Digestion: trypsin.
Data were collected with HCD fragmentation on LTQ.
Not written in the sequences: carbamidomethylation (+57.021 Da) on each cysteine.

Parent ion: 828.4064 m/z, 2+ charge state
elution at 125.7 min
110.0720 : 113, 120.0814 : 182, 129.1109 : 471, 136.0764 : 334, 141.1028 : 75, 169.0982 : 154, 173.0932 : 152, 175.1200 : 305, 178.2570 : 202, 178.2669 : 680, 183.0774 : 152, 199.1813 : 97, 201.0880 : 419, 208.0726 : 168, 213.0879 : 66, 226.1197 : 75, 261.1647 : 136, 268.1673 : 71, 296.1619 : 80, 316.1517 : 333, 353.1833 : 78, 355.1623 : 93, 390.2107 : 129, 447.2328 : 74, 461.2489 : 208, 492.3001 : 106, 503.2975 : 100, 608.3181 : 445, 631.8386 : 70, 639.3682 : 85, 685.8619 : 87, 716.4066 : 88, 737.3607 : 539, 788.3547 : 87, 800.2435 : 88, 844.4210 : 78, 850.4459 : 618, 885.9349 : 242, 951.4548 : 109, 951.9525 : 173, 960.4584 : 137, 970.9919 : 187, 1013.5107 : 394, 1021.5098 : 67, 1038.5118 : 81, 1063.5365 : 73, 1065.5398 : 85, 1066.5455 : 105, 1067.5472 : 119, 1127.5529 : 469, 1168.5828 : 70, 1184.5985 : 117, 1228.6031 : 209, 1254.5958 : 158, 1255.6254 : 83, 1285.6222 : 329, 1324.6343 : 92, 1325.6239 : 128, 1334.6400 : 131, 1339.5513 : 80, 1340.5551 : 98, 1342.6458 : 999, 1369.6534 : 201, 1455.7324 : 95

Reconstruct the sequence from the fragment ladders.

Neutral precursor mass: 1654.798 Da, from m/z 828.4064 at charge 2+.

Reading the y ions from the C-terminus, with water plus a proton (19.018) as the start:
y1 175.1200: +156.1022 = R
y3 390.2107: +215.0907 = a gap that may be N + T, or Q + S (this step gives no order)
y4 461.2489: +71.0382 = A
y5 608.3181: +147.0692 = F
y6 737.3607: +129.0426 = E
y7 850.4459: +113.0852 = L/I
y8 1013.5107: +163.0648 = Y
y9 1127.5529: +114.0422 = N
y10 1228.6031: +101.0502 = T
y11 1285.6222: +57.0191 = G
y12 1342.6458: +57.0236 = G
y13 1455.7324: +113.0866 = L/I
What remains between the final y ion and the whole peptide (MH+)? 200.07 = a gap that may be A + E (this step gives no order)

Result: [200.07]LGGTNYLEFA[215.0907]R, incomplete where a mass is shown. Read L as L or I.

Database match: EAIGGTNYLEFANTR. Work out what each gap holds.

200.07 = EA (calculated 200.080)
215.0907 = NT (calculated 215.091)
Whole peptide: calculated 1654.795 Da, measured 1654.798.

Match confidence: 0.99
Ions assigned: [(120.0814, "immonium F"), (136.0764, "immonium Y"), (173.0932, "a2"), (175.1200, "y1"), (183.0774, "b2-H2O"), (201.0880, "b2"), (296.1619, "b3-H2O"), (353.1833, "b4-H2O"), (390.2107, "y3"), (461.2489, "y4"), (608.3181, "y5"), (737.3607, "y6"), (788.3547, "b8-H2O"), (850.4459, "y7"), (1013.5107, "y8"), (1127.5529, "y9"), (1228.6031, "y10"), (1285.6222, "y11"), (1324.6343, "y12-H2O"), (1325.6239, "y12-NH3"), (1342.6458, "y12"), (1455.7324, "y13")]